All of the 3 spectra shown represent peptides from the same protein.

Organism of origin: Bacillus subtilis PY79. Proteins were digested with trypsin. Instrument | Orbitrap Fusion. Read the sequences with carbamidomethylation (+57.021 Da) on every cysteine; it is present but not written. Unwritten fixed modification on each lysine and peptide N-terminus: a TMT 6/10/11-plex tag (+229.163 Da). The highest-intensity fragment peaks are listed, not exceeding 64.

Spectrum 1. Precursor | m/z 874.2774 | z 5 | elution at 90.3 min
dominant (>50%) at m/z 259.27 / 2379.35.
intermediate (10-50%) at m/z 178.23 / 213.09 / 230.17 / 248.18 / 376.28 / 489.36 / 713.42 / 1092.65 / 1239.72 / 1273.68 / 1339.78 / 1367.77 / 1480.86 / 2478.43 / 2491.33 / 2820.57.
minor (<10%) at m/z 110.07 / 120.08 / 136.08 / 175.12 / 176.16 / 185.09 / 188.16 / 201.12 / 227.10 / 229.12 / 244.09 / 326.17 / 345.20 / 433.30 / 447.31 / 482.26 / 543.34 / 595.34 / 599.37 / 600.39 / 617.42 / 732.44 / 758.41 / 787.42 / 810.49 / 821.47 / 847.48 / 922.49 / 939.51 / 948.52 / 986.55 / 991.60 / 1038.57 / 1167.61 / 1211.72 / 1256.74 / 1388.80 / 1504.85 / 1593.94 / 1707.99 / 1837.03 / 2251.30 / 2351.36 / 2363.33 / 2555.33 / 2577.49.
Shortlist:
* KQFETFQILNEKGEVVNEAAMPDLTDDQLK - high, 99%
Fragment matches: b7+ 1367.77; whole tag 230.17; y1+ 376.28; b8+ 1480.86; b6+ 1239.72; y2+ 489.36; b5+ 1092.65; a7+ 1339.78; y9+ 1273.68; imm. F 120.08; b4+ 991.60; y3+ 617.42; y6+ 948.52; b9+ 1593.94; b14-NH3+ 2363.33; y4+ 732.44; a6+ 1211.72; b13+ 2251.30; b10+ 1707.99; y5+ 847.48; PDL internal 326.17; y3-NH3+ 600.39; b11+ 1837.03

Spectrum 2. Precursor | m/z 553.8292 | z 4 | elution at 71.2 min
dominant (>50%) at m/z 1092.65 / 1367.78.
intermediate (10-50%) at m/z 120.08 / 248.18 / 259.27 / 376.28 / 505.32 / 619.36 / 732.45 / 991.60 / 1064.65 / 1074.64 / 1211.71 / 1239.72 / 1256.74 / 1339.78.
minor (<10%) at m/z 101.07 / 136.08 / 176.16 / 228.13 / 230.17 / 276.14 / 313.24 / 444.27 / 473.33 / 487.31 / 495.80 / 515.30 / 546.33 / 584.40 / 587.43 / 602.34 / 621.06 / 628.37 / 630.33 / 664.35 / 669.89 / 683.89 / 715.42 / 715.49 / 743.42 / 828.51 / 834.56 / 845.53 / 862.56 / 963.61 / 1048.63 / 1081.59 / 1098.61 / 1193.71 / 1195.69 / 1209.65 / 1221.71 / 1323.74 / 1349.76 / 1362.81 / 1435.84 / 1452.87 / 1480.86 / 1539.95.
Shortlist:
* KQFETFQILNEK - high, 99%
Fragment matches: b7+ 1367.78; b5+ 1092.65; b6+ 1239.72; y3+ 619.36; a7+ 1339.78; b4+ 991.60; b5-H2O+ 1074.64; y1+ 376.28; a5+ 1064.65; y2+ 505.32; y4+ 732.45; imm. F 120.08; whole tag 230.17; y8+ 1221.71; y3-NH3+ 602.34; b8+ 1480.86; a4+ 963.61; b3+ 862.56; y4-NH3+ 715.42; b2+ 715.49; y2-H2O+ 487.31; imm. Q 101.07; a3+ 834.56; a8+ 1452.87; y5+ 845.53; b7-H2O+ 1349.76; b1+ 587.43; y5-NH3+ 828.51; QF internal 276.14; LN internal 228.13

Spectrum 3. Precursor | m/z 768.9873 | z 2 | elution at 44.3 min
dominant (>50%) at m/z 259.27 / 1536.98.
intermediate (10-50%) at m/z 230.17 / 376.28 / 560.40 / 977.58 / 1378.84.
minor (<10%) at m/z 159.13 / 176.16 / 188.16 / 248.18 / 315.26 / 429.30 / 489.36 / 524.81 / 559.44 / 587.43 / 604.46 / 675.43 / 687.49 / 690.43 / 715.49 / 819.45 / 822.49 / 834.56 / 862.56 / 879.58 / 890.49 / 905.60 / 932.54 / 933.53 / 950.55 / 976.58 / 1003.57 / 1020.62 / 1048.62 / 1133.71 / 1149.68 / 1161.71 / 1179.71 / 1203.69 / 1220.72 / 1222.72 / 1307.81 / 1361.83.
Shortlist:
* KQFDAIK - high, 99%
Fragment matches: precursor+ 1536.98; b4+ 977.58; whole tag 230.17; y3+ 560.40; y1+ 376.28; b1+ 587.43; b5+ 1048.62; b6+ 1161.71; b2+ 715.49; y6+ 950.55; a1+ 559.44; y5+ 822.49; a3+ 834.56; a6+ 1133.71; y2+ 489.36; y4+ 675.43; b3+ 862.56; a2+ 687.49; a5+ 1020.62; y6-NH3+ 933.53; y6-H2O+ 932.54; b5++ 524.81

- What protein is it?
  Pyruvate dehydrogenase E1 component subunit alpha (pdhA, P21881).

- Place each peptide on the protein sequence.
  KQFDAIK (14-20), KQFETFQILNEK (21-32), KQFETFQILNEKGEVVNEAAMPDLTDDQLK (21-50).

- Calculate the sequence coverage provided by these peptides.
  They account for 37 of the protein's 371 residues (10%).